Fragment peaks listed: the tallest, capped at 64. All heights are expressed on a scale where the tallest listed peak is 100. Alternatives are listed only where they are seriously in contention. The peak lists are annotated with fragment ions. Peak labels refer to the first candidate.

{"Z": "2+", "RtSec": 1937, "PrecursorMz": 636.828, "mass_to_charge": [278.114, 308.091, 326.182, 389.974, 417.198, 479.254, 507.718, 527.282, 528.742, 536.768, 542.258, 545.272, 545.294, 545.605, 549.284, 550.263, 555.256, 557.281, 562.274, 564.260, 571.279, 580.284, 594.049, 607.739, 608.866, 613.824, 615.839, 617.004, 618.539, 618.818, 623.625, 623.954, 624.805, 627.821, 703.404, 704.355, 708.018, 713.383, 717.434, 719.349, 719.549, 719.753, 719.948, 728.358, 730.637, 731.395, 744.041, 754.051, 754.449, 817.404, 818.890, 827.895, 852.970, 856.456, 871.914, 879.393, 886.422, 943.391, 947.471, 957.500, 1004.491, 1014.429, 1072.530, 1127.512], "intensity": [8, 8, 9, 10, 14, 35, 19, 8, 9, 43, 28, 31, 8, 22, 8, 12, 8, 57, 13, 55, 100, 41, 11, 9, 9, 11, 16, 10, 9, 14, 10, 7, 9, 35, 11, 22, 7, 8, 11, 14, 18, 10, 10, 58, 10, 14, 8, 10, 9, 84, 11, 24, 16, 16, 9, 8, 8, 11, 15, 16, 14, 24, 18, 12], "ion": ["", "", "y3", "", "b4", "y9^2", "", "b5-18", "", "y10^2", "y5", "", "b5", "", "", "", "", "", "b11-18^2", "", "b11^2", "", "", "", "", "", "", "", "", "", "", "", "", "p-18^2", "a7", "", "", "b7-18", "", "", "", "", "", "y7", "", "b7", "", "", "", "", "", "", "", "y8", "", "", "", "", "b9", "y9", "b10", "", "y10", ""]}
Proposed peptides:
1. SLDTKSVSEGHL [very high]
Modifications: none
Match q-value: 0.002
Protein: Glial fibrillary acidic protein (GFAP, P14136)
Organism: Homo sapiens
Neutral mass: 1271.641 Da
Order not shown by the fragments: S1-L2, S6-V7, S8-E9

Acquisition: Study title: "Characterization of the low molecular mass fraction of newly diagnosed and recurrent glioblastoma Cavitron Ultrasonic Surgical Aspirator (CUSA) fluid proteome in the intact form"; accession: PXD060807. Organism: Homo sapiens. Experimental condition: material: CUSA fluid from tumor core; clinical group: recurrent glioblastoma; extract: <10 kDa filtrate, intact peptides (FASP); pooling: pooled across patients. The peptides were measured without protease digestion. Measurements were performed with LTQ Orbitrap Elite as the instrument.